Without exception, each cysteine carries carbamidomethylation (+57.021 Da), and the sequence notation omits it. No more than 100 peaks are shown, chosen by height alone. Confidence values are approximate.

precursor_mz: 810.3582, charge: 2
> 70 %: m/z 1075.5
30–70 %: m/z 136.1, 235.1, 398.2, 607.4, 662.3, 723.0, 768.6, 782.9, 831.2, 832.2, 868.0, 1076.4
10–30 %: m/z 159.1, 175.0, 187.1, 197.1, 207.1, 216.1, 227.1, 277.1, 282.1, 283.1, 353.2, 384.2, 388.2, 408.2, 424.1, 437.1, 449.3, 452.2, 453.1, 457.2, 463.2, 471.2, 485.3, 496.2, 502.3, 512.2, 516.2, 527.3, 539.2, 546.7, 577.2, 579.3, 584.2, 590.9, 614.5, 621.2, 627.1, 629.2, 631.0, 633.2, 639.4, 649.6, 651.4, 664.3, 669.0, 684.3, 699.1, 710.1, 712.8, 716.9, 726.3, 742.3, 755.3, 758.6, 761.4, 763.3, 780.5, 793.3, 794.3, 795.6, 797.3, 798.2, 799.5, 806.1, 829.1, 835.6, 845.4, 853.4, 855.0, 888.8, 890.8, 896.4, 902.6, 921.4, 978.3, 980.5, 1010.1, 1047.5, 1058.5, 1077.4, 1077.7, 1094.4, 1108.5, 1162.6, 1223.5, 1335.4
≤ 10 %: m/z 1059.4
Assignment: YAYFPGCVAQGACR 99%
Modifications: only the fixed ones
Chemical formula: C71H102N20O20S2
Calculated mass: 1618.7021 Da
Protein match: Succinate dehydrogenase subunit C (Tery_0453, Q119B2)
Protein positions: 8-21
Peak labels:
175.0	y1+
207.1	a2+
235.1	b2+
388.2	y3-H2O+
398.2	b3+
463.2	y4+
527.3	b4-H2O+
662.3	y6+
761.4	y7+
921.4	y8+
978.3	y9+
1075.5	y10+
1076.4	y10+ 13C

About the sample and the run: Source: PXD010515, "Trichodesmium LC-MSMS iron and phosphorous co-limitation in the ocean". Species of origin: Trichodesmium erythraeum IMS101. Recorded for this sample: strain: IMS101. The protein sample was treated with trypsin for digestion. The measurements were made on Orbitrap Fusion. The fragment scans are low resolution (about ±0.5 m/z).